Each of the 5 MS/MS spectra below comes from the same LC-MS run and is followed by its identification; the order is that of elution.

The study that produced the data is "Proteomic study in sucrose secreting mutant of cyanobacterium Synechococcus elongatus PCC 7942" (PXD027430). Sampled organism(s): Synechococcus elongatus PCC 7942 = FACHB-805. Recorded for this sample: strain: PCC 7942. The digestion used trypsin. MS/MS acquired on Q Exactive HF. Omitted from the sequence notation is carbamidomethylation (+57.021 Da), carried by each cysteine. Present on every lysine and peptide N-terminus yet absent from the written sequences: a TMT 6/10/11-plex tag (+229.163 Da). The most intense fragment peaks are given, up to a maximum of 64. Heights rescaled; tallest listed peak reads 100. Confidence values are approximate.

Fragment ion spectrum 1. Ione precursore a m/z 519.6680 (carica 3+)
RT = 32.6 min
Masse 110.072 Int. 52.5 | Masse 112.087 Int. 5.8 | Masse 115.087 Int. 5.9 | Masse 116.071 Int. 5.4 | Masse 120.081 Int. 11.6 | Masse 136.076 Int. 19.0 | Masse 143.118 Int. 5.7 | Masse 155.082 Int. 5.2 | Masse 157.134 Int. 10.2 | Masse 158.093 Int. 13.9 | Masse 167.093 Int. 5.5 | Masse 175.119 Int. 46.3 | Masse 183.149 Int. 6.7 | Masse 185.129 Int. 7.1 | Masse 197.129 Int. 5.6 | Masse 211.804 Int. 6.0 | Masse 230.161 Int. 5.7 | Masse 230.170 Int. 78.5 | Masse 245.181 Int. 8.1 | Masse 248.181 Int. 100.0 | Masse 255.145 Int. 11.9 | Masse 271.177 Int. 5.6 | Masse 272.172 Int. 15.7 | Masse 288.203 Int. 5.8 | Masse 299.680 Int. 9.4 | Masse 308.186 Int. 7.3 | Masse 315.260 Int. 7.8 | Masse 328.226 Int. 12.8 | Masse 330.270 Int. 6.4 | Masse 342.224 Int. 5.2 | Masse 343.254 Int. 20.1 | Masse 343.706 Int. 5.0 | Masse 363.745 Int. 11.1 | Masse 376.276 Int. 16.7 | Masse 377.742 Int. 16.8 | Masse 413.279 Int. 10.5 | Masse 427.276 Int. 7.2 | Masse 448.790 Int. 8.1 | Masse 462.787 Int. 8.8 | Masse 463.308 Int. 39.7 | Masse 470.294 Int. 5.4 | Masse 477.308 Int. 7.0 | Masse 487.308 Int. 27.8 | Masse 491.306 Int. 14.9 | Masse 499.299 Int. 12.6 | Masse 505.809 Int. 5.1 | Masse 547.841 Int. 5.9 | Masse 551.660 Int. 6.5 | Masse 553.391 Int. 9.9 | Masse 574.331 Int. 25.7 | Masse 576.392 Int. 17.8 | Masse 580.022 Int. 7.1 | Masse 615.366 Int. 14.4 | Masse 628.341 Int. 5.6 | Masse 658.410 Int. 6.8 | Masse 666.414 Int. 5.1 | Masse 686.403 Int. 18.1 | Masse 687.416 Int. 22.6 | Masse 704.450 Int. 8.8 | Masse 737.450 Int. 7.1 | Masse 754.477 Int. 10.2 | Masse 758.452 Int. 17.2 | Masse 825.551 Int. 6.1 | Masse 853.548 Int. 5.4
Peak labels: 376.276: y1 +K, 463.308: y2 +S, 576.392: y3 +I, 704.450: y4 +Q, 342.224: b4²⁺, 754.477: b5 +A, 377.742: b5²⁺, 853.548: b6 +V, 427.276: b6²⁺, 491.306: b7²⁺ +Q, 470.294: b2-NH3, 666.414: b4-NH3, 737.450: b5-NH3, 825.551: a6, 112.087: R-NH3 immonium, 230.170: cleaved tag
Proposed peptide: RTPVAVQISK
Posterior probability: 99%
Next best: none
Molecular formula: C64[13C]8H127N17[15N]2O18

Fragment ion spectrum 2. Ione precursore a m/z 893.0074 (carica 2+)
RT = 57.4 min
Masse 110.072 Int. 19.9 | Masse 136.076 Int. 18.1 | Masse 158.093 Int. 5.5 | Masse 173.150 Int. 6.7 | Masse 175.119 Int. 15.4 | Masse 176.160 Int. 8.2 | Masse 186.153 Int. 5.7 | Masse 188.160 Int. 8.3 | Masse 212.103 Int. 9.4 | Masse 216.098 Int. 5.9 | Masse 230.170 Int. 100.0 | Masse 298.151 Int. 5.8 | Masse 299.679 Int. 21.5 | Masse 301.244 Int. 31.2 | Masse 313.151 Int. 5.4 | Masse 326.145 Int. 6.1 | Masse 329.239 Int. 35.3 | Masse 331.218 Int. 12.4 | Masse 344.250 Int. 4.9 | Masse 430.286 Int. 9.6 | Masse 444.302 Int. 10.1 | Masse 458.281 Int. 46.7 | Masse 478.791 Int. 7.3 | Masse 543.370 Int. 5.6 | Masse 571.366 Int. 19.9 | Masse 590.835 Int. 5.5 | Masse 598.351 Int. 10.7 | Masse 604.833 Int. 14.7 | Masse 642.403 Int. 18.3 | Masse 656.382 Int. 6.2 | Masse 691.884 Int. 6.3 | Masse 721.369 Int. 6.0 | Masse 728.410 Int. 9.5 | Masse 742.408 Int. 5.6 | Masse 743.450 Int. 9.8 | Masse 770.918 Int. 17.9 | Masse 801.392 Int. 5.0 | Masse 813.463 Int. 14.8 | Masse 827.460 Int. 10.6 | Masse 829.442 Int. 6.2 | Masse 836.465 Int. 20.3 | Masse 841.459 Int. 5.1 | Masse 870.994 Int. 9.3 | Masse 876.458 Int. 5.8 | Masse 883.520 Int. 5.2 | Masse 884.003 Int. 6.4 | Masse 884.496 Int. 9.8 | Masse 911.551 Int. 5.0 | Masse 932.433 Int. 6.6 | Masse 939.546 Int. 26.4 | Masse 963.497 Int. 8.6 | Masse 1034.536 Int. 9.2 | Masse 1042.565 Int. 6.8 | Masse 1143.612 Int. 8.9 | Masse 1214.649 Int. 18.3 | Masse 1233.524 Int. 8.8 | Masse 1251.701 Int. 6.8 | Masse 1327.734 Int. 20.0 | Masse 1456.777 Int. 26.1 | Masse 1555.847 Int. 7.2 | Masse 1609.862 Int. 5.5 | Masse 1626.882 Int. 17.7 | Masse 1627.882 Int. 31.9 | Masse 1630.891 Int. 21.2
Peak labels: 829.442: y8, 1042.565: y10 +GR, 1143.612: y11 +T, 1214.649: y12 +A, 1327.734: y13 +L, 1456.777: y14 +E, 329.239: b1 +V, 458.281: b2 +E, 571.366: b3 +L, 642.403: b4 +A, 743.450: b5 +T, 478.791: b7²⁺ +GR, 691.884: b11²⁺, 742.408: b12²⁺ +T, 770.918: b13²⁺ +G, 827.460: b14²⁺ +L, 939.546: b7-NH3, 1251.701: b10-NH3, 301.244: a1, 430.286: a2, 543.370: a3, 884.003: precursor-H2O²⁺, 884.496: precursor-NH3²⁺, 212.103: internal PN, 216.098: internal NT, 313.151: internal PNT, 230.170: cleaved tag
Proposed peptide: VELATGRPNTNTGLL
Posterior probability: 99%
Next best: none
Molecular formula: C74[13C]4H134N21[15N]O25
Probable second peptide in the scan: YQEALEAHYAANPDFIQPESR/3 at m/z 893.44, with 175.119: y1, 721.369: b4, 876.458: y7, 963.497: b6, 1034.536: b7

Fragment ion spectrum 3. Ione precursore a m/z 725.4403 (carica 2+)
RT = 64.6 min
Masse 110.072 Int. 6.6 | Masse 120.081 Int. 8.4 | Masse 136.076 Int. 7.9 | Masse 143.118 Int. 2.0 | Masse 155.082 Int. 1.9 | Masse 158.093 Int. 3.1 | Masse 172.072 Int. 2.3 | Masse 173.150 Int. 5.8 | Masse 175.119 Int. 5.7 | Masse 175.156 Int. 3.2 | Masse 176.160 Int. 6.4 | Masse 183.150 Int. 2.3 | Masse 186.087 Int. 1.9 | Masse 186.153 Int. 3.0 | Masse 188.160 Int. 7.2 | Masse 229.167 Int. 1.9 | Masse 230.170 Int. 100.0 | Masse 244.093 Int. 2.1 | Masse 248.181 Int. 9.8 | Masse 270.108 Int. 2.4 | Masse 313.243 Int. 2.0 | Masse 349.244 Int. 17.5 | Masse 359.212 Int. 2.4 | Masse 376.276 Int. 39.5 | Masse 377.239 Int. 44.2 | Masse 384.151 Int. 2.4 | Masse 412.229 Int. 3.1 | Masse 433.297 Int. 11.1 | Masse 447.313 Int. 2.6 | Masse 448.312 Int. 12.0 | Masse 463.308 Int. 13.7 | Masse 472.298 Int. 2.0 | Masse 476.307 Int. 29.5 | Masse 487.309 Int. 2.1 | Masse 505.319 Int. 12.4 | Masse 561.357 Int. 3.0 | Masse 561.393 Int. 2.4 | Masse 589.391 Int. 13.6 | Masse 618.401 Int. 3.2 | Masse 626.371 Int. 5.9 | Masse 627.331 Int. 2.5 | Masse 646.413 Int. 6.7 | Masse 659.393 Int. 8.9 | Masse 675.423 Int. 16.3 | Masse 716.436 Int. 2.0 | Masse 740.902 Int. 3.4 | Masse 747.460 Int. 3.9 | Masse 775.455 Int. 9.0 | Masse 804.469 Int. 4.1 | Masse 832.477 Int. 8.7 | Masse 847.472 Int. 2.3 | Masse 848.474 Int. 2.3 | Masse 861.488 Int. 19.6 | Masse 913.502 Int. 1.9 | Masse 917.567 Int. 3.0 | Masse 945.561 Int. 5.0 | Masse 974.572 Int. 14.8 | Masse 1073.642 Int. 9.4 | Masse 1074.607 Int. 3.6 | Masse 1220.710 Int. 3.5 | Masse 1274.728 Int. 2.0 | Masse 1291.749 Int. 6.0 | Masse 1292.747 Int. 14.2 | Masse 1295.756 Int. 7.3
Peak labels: 376.276: y1 +K, 505.319: y2 +E, 618.401: y3 +I, 675.423: y4 +G, 804.469: y5 +E, 861.488: y6 +G, 974.572: y7 +L, 1073.642: y8 +V, 377.239: b1 +F, 476.307: b2 +V, 589.391: b3 +L, 646.413: b4 +G, 775.455: b5 +E, 832.477: b6 +G, 945.561: b7 +I, 1074.607: b8 +E, 487.309: y2-H2O, 349.244: a1, 448.312: a2, 561.393: a3, 747.460: a5, 917.567: a7, 716.436: precursor-H2O²⁺, 244.093: internal GEG, 120.081: F immonium, 230.170: cleaved tag
Proposed peptide: FVLGEGIEK
Posterior probability: 99%
Next best: none
Molecular formula: C62[13C]8H114N12[15N]2O18

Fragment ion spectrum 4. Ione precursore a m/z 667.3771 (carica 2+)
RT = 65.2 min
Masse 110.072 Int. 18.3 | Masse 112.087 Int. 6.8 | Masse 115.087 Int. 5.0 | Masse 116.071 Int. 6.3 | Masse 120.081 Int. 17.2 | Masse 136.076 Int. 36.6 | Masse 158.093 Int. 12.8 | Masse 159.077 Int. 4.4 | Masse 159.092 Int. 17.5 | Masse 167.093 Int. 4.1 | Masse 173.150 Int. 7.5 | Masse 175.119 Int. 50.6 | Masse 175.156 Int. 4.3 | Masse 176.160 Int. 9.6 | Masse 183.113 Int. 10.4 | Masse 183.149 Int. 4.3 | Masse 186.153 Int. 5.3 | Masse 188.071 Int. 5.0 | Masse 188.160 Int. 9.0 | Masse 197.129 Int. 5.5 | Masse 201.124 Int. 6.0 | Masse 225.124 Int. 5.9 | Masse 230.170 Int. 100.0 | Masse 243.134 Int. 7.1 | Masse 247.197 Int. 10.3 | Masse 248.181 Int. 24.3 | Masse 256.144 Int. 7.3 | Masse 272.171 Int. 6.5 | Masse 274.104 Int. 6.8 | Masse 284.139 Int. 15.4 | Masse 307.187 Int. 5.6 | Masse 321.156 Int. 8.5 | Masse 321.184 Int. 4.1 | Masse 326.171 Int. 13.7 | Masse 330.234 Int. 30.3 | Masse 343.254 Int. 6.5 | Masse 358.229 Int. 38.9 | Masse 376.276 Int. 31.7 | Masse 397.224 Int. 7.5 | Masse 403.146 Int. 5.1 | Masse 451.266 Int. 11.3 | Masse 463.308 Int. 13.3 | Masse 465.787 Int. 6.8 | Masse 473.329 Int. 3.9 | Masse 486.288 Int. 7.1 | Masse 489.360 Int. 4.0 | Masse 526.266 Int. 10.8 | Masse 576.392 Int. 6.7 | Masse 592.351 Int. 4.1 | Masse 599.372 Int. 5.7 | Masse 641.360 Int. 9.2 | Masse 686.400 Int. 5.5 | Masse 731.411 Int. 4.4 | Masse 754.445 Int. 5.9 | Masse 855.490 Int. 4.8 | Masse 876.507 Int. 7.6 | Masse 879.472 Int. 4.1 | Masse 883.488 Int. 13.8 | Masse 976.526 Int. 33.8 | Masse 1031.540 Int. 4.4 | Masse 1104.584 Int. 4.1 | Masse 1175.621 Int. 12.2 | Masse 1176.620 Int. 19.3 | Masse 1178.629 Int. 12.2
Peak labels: 175.119: y1 +R, 451.266: y3 +LY, 879.472: y6 +WLE, 976.526: y7 +P, 358.229: b1 +Q, 641.360: b3 +PW, 754.445: b4 +L, 883.488: b5 +E, 158.093: y1-NH3, 321.156: y2-NH3, 330.234: a1, 855.490: a5, 397.224: internal PWL, 526.266: internal PWLE, 112.087: R-NH3 immonium, 136.076: Y immonium, 159.092: W immonium, 230.170: cleaved tag
Proposed peptide: QPWLELYR
Posterior probability: 99%
Next best: none
Molecular formula: C61[13C]4H97N14[15N]O15
Probable second peptide in the scan: GQALSASADIDYLSK/3 at m/z 666.37, with 376.276: y1, 463.308: y2, 486.288: b3, 576.392: y3, 599.372: b4, 686.400: b5

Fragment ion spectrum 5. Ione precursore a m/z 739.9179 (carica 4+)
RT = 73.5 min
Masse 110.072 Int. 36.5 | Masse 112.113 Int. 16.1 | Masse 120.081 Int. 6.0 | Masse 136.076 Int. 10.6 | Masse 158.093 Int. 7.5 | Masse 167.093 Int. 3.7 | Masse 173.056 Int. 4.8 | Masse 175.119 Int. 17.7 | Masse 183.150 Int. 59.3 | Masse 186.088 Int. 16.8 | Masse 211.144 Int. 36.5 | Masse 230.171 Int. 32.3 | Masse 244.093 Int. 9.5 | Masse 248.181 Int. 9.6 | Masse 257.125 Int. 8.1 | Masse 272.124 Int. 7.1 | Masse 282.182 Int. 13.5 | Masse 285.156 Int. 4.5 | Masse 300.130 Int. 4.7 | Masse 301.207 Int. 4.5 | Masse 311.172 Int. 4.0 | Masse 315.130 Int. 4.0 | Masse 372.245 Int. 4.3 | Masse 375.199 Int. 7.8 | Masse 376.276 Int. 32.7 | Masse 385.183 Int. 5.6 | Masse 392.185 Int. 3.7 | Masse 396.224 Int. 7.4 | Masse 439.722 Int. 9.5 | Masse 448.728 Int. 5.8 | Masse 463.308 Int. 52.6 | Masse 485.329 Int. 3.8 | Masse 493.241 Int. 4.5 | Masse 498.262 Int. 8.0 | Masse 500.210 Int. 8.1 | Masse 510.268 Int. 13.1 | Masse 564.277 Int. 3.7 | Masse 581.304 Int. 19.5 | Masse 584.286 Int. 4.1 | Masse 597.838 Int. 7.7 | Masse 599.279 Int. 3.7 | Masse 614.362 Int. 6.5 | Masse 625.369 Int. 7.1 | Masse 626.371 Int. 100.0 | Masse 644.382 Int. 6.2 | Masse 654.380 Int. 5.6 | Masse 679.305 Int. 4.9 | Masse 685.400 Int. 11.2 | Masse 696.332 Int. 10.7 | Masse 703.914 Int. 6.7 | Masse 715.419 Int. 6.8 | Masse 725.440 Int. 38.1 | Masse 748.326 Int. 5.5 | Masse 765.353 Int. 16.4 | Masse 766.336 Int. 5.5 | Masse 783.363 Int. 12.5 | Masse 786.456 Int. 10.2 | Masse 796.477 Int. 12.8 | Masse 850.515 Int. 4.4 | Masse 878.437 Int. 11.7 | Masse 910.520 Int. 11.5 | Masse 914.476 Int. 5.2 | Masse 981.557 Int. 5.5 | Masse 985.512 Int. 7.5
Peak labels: 175.119: y1 +R, 614.362: y6, 685.400: y7 +A, 914.476: y9 +ND, 985.512: y10 +A, 644.382: b4, 715.419: b5 +A, 786.456: b6 +A, 597.838: b10²⁺, 654.380: b11²⁺ +L, 703.914: b12²⁺ +V, 158.093: y1-NH3, 626.371: b4-H2O, 272.124: internal EAA, 110.072: H immonium, 230.171: cleaved tag
Proposed peptide: TAIEAALTGHLVLTTLHANDAPSAIAR
Posterior probability: 90%
Next best: none
Molecular formula: C127[13C]4H219N36[15N]O40